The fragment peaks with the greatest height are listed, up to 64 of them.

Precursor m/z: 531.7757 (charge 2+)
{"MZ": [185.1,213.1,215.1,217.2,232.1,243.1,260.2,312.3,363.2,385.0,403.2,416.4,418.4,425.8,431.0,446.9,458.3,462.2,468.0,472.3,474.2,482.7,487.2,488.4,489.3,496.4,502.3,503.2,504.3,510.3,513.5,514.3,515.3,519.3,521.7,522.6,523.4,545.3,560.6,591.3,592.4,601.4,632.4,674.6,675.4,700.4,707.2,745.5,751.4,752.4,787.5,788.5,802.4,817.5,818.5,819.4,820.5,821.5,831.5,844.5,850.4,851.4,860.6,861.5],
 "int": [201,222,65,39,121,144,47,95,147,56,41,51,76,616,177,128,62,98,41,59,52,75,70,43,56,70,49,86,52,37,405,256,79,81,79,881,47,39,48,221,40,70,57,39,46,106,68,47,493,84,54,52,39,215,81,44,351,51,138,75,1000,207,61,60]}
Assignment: VIVC[Carbamidomethyl]EVMGR
ID confidence: firm
Could also be: none found
Formula: C44H79N13O13S2 | Precursor mass error: +0.6 ppm | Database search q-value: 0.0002 | Protein's organism: Myxococcus xanthus | Precursor neutral mass: 1061.537 Da | Order not shown by the fragments: V1-I2, G8-R9
What each peak is: 232.1 y(2), 363.2 y(3), 462.2 y(4), 591.3 y(5), 751.4 y(6), 850.4 y(7), 425.8 y(7)++, 213.1 b(2), 312.3 b(3), 472.3 b(4), 601.4 b(5), 700.4 b(6), 831.5 b(7), 185.1 a(2), 522.6 precursor-H2O++, 592.4 y(5) isotope, 752.4 y(6) isotope, 851.4 y(7) isotope

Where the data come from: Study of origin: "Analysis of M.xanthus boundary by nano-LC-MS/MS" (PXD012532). The specimen is from Myxococcus xanthus DK 1622. Recorded for this sample: strain: DK1622; material: colony cells from interaction zone; medium: CTT agar (1.5%); pairing: wild type with wild type (non-boundary); genotype: wild type. The protease here was trypsin. Instrument used: LTQ Orbitrap Velos. Fragmentation used: CID. Fragments were measured at unit resolution, so match them within 0.5 m/z.